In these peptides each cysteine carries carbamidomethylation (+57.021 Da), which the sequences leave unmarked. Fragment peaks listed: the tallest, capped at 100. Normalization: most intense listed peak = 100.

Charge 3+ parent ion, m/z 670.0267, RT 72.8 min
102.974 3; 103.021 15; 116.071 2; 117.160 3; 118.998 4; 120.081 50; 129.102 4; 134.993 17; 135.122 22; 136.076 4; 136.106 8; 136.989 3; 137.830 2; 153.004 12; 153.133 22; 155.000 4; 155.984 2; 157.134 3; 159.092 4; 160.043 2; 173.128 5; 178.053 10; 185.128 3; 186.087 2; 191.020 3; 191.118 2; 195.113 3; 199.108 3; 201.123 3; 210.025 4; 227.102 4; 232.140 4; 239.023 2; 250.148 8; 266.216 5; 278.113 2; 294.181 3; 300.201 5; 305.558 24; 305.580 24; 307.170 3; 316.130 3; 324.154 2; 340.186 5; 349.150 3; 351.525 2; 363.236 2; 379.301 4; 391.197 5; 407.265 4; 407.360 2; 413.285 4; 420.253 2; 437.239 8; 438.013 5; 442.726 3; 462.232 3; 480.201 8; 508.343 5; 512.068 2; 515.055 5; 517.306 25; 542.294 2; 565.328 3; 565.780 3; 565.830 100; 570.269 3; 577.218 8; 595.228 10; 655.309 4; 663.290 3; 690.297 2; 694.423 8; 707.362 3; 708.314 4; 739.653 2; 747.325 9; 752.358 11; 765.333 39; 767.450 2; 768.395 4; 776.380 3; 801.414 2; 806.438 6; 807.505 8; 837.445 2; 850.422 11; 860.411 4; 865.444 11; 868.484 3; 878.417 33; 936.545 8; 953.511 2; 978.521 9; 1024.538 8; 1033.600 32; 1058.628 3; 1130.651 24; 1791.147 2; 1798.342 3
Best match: K(+6)DDDDLGIPPEIWELLK(+6) [99%]
Monoisotopic mass: 2007.0603 Da
Explained intensity: 57%
Backbone bonds with an ion: 14 of 16
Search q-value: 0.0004
Protein match: Myosin-binding protein C, fast-type (Mybpc2, Q5XKE0)
Position in protein: 198-214
Species: Mus musculus
Measured neutral mass: 2007.058 Da
Residues the ladder does not order: K1-D2
What each peak is:
mz,ion
135.122,y1-H2O
136.106,y1-NH3
153.133,y1
159.092,Imm-W
195.113,PP internal
199.108,PE-CO internal
227.102,PE internal
232.140,b2-H2O
250.148,b2
266.216,y2
316.130,WE internal
324.154,PPE internal
340.186,PEI internal
379.301,y3
437.239,IPPE internal
480.201,b4
508.343,y4
517.306,y8++
542.294,IWEL internal
565.830,y9++
577.218,b5-H2O
595.228,b5
655.309,PEIWE internal
690.297,b6-H2O
694.423,y5
708.314,b6
747.325,b7-H2O
752.358,PPEIWE internal
765.333,b7
768.395,PEIWEL internal
807.505,y6
850.422,a8
860.411,b8-H2O
878.417,b8
936.545,y7
1033.600,y8
1130.651,y9

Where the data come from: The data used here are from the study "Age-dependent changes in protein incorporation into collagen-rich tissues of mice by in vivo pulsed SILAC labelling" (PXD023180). The sample comes from Mus musculus. The sample: treatment: pulsed SILAC heavy lysine diet. Digestion protease: trypsin. How were the ions fragmented? By HCD.